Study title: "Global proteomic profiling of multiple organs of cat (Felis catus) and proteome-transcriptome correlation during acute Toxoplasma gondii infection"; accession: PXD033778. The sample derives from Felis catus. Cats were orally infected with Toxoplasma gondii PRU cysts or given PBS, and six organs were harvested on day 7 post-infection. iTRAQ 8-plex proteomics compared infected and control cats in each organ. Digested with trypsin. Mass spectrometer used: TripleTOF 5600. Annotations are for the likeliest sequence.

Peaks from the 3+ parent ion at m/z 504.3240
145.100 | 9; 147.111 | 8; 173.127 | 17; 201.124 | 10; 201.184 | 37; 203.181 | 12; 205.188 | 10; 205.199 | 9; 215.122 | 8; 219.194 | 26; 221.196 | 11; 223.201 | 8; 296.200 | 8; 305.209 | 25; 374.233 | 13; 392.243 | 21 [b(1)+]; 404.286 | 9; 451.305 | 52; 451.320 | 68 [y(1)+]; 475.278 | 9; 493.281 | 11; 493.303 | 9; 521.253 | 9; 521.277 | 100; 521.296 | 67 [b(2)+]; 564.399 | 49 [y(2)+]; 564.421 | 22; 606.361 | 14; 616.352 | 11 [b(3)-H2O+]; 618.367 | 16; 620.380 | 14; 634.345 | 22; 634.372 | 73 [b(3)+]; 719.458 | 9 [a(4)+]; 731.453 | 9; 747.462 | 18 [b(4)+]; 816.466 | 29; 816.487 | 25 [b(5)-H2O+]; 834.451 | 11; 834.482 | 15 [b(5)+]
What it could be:
- [+304.2054]-SELLSLLK[+304.2054] (almost certain)
PTMs: an iTRAQ 8-plex tag on the N-terminus and an iTRAQ 8-plex tag on K8 | Elemental formula: C55[13C]14H123N15[15N]2O19 | Precursor error: -5.9 ppm | Intensity explained: 39% | Cleavages seen: 7 of 7 | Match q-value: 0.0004